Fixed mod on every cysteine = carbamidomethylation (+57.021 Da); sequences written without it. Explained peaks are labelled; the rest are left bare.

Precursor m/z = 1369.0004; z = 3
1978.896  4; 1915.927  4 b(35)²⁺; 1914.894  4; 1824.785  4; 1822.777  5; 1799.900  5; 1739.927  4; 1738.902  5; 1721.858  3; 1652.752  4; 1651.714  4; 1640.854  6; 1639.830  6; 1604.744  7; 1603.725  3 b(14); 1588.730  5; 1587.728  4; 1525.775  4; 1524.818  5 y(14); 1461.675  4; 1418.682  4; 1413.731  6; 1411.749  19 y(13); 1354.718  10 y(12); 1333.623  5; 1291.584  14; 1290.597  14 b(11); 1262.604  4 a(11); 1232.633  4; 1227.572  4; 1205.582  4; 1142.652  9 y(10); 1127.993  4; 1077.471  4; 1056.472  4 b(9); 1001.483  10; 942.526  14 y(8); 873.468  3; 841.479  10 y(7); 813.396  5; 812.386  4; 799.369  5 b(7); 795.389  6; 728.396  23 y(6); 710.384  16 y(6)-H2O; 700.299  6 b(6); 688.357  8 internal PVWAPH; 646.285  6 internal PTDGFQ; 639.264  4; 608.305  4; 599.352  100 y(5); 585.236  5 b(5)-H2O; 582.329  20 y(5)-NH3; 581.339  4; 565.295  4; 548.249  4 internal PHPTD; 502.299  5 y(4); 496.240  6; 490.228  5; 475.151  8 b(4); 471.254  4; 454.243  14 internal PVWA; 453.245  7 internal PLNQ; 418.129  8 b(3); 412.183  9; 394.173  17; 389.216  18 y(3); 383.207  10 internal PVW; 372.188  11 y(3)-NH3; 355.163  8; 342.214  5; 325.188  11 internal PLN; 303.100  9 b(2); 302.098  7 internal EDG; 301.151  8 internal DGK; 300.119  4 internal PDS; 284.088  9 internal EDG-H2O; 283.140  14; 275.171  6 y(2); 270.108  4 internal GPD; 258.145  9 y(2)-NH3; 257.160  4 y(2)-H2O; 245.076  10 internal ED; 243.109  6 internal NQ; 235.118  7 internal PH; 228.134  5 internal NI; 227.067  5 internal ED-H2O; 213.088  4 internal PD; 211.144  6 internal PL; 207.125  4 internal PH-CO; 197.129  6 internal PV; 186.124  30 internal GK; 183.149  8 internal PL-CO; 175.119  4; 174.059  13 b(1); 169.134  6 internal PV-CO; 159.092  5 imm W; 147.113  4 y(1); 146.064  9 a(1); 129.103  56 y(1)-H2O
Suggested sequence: (ac)-MEDGKPVWAPHPTDGFQM(ox)GNIVDIGPDSLTIEPLNQK
Estimated confidence: 99%
Lower-ranked matches: none
Modifications: acetylation on the N-terminus and oxidation on M18; Theoretical neutral mass: 4103.9609 Da; Precursor mass error: +4.5 ppm; Share of listed intensity explained: 72%; Backbone bonds with an ion: 21 of 36; Precursor neutral mass: 4103.979 Da

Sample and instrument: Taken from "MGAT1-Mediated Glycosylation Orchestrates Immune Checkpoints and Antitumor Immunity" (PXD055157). Sample origin: Homo sapiens. Conditions of this sample: strain: MDA-MB-468; material: cell lysate; extract: anti-Flag immunopurification, on-bead digest. Digestion of the proteins employed trypsin. MS instrument: Q Exactive Plus | fragmentation: HCD.